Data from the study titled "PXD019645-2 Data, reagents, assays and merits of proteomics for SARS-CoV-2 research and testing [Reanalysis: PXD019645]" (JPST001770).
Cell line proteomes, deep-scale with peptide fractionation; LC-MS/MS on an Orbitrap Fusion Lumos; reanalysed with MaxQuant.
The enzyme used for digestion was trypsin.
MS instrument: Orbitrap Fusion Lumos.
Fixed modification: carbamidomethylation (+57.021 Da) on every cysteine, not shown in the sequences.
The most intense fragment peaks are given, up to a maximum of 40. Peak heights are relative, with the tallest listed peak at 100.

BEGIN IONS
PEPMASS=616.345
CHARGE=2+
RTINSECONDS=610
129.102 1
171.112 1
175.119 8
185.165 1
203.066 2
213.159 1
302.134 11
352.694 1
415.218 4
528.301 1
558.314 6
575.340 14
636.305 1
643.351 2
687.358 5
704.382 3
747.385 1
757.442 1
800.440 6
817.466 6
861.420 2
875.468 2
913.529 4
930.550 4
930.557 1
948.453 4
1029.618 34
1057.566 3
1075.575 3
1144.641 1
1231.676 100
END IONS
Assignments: 175.119 [y_1], 185.165 [internal-VL-CO], 203.066 [b_2], 213.159 [internal-VL], 302.134 [b_3], 352.694 [y_5++], 415.218 [b_4], 528.301 [b_5], 558.314 [y_4-NH3], 575.340 [y_4], 687.358 [y_5-NH3], 704.382 [y_5], 800.440 [y_6-NH3], 817.466 [y_6], 913.529 [y_7-NH3], 930.550 [y_7], 1029.618 [y_8], 1057.566 [b_9], 1144.641 [y_9], 1231.676 [precursor]
Assignment: SDVLLEPFRR (confident, 99%)
Elemental formula: C55H90N16O16
Calculated monoisotopic mass: 1230.6721 Da
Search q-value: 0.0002
Order not shown by the fragments: P7-R9